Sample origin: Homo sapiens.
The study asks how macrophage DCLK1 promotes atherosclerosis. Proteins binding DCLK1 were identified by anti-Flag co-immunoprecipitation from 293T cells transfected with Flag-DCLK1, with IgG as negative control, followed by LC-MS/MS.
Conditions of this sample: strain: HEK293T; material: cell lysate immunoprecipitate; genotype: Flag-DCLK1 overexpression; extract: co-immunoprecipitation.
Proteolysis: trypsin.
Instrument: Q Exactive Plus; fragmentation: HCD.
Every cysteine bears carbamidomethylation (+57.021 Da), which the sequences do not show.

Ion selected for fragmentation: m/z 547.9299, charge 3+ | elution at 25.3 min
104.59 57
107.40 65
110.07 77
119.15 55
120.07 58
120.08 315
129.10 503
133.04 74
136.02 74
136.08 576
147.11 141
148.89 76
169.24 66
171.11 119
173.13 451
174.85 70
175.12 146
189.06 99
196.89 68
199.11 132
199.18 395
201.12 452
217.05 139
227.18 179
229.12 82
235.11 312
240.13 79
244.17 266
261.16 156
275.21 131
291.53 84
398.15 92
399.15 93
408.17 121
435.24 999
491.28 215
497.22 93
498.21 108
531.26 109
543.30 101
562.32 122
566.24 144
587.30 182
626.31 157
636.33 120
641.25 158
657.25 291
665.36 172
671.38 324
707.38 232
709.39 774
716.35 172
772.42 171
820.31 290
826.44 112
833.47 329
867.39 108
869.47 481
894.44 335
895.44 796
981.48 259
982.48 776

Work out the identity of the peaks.
110.07	immonium H
120.08	immonium F
129.10	y1-H2O
133.04	immonium C(cam)
136.08	immonium Y
147.11	y1
275.21	y2
398.15	b3
491.28	y4
497.22	b4
562.32	y5
657.25	b5
709.39	y6
820.31	b6

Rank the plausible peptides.
HMEVCYIFASEKK
P(correct): 99%